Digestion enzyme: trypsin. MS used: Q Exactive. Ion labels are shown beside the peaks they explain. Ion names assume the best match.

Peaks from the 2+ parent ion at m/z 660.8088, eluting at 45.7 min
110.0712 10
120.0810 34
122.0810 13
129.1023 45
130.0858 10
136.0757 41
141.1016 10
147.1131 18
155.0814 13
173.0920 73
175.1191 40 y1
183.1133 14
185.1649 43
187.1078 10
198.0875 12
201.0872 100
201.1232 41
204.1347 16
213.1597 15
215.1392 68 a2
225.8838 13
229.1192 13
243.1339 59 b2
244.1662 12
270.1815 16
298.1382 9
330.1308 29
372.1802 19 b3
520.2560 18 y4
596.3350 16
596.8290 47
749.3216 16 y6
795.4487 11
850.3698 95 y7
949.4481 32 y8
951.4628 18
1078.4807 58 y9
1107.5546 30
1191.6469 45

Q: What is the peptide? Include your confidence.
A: LEEVTNDMVDR, probability 0.99